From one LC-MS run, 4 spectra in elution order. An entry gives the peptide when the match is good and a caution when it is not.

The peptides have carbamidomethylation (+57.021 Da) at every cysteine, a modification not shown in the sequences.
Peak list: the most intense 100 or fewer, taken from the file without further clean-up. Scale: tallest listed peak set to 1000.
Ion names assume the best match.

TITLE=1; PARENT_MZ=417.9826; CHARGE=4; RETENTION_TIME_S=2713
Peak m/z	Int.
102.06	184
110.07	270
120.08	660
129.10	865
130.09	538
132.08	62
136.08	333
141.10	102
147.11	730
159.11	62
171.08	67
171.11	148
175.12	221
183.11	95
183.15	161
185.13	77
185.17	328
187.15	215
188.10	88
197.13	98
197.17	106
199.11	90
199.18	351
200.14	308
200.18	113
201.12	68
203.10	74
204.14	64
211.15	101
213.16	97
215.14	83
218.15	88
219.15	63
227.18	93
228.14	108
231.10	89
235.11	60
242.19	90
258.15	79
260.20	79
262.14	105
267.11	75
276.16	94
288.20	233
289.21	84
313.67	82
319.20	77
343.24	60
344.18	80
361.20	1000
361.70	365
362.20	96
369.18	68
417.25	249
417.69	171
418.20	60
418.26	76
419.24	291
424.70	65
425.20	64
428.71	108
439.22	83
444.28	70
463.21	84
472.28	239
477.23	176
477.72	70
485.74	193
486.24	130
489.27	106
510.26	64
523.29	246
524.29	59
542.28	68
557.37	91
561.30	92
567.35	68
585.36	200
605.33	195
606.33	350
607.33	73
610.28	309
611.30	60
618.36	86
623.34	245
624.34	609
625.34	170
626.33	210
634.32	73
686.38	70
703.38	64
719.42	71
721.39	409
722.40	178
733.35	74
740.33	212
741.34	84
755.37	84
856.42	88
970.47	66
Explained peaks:
mz,ion
102.06,immonium E
110.07,immonium H
129.10,y1-H2O
130.09,y1-NH3
147.11,y1
242.19,b2
313.67,y5^2
343.24,b3
344.18,internal LTE
369.18,y6-H2O^2
428.71,y7^2
444.28,a4
472.28,b4
477.23,y8-NH3^2
477.72,y8-NH3^2 isotope
485.74,y8^2
486.24,y8^2 isotope
489.27,y4
542.28,y9^2
557.37,a5
567.35,b5-H2O
585.36,b5
626.33,y5
755.37,y6
856.42,y7
970.47,y8
Sequence: KLTEIINTEHENVK as its M+1 isotope [firm]
Elemental formula: C72H122N20O25
Calculated mass: 1666.8890 Da
Matched intensity: 29%
Cleavages seen: 10 of 13
Protein match: Glycerol-3-phosphate dehydrogenase [NAD(+)] 2 (GPD2, Q59W33)
Residues: 58-71
Order not fixed by the main ion series: K1-L2, E11-V13

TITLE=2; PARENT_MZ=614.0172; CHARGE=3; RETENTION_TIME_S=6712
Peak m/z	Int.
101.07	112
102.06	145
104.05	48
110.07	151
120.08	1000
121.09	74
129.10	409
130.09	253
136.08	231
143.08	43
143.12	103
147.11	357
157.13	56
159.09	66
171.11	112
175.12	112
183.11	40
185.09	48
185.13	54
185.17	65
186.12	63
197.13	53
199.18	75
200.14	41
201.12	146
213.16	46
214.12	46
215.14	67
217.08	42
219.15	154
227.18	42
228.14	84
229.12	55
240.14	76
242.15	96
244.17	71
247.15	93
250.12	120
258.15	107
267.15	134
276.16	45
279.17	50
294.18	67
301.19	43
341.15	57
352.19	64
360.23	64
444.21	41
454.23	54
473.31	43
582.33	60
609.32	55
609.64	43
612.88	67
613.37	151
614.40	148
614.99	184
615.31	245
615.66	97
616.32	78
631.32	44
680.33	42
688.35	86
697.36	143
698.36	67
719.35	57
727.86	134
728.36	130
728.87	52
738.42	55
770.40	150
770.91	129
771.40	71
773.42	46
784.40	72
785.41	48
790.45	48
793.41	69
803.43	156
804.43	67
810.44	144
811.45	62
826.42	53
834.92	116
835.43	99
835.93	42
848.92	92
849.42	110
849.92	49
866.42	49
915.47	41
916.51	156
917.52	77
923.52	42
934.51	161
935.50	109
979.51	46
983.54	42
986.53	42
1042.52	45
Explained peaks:
mz,ion
101.07,immonium Q
102.06,immonium E
129.10,y1-H2O
130.09,y1-NH3
147.11,y1
201.12,a2
229.12,b2
301.19,y5^2
360.23,y3
473.31,y4
680.33,b6-NH3
697.36,b6
698.36,b6 isotope
793.41,b7-NH3
803.43,y7
804.43,y7 isotope
810.44,b7
811.45,b7 isotope
916.51,y8
917.52,y8 isotope
923.52,b8
Sequence: DLKPENLLLDSQLNVK as its M+1 isotope [firm]
Elemental formula: C81H139N21O27
Calculated mass: 1838.0149 Da
Matched intensity: 27%
Cleavages seen: 9 of 15
Protein match: Serine/threonine-protein kinase GIN4 (GIN4, Q59W62)
Residues: 158-173
Order not fixed by the main ion series: D1-L2, K3-N6, D10-S11, N14-V15

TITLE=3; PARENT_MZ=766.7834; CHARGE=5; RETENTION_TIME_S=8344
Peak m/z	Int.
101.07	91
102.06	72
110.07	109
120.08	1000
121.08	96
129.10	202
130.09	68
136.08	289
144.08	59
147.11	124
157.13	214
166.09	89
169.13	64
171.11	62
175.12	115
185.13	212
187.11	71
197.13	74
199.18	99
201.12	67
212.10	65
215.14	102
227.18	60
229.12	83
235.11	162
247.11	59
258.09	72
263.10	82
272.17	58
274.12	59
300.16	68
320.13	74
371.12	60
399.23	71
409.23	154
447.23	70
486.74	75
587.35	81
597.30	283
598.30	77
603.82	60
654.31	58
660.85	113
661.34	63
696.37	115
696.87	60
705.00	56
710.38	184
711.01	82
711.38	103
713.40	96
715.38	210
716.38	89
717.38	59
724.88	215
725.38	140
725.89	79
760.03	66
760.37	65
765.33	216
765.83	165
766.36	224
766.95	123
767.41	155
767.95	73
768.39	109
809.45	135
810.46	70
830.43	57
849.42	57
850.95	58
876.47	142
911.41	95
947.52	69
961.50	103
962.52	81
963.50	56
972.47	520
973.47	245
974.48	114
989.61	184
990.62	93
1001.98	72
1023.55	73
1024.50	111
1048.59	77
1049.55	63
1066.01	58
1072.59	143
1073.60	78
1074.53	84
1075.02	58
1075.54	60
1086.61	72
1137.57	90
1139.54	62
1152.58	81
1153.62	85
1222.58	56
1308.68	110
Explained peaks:
mz,ion
101.07,immonium Q
110.07,immonium H
120.08,immonium F
121.08,immonium F isotope
129.10,y1-H2O
130.09,y1-NH3
147.11,y1
187.11,y2-NH3
399.23,internal TTVP
486.74,y8^2
603.82,b11^2
654.31,internal PCPWL
660.85,b12^2
661.34,b12^2 isotope
696.37,b13^2
715.38,y6
716.38,y6 isotope
717.38,y6 2nd isotope
724.88,b14^2
725.38,b14^2 isotope
725.89,b14^2 2nd isotope
830.43,b16^2
972.47,y8
973.47,y8 isotope
974.48,y8 2nd isotope
1001.98,b20-NH3^2
1066.01,b21-NH3^2
1074.53,b21^2
1139.54,b22-NH3^2
Sequence: KHDRPGLLSMANAGPNTN(+0.98)GSQFFITTVPCPWLDGK as its M+2 isotope [fair]

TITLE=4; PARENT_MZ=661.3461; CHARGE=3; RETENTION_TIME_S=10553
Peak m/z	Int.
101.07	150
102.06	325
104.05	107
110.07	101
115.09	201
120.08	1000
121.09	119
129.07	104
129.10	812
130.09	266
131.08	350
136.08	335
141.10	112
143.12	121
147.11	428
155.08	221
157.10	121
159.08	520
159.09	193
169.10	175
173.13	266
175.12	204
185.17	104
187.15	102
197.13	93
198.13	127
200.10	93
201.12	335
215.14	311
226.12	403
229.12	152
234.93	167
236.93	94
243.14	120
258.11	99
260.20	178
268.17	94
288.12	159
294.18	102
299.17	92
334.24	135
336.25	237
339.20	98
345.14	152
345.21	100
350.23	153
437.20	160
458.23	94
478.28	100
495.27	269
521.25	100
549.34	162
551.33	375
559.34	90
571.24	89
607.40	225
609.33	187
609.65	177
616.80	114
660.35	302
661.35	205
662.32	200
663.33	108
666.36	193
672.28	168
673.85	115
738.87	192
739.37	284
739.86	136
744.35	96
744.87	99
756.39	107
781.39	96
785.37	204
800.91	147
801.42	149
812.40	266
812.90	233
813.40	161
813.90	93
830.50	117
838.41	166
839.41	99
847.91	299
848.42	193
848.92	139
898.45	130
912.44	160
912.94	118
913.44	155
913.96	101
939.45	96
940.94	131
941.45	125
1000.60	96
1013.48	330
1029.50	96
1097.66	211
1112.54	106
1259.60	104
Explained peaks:
mz,ion
101.07,immonium Q
102.06,immonium E
120.08,immonium F
121.09,immonium F isotope
129.10,a2
130.09,y1-NH3
147.11,y1
157.10,b2
187.15,y3^2
260.20,y2
661.35,precursor^3
800.91,y14^2
801.42,y14^2 isotope
Sequence: GVPQIEVTFDIDTDGIIK plus a sodium ion in place of a proton (+21.982 Da), site not determined [tentative]

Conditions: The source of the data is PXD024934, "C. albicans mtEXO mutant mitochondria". The sample derives from Candida albicans. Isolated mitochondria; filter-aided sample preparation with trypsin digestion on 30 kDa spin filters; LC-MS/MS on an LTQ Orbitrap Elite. Experimental condition: material: isolated mitochondria; extract: FASP trypsin digest. The protease here was trypsin. Instrument: LTQ Orbitrap Elite, HCD.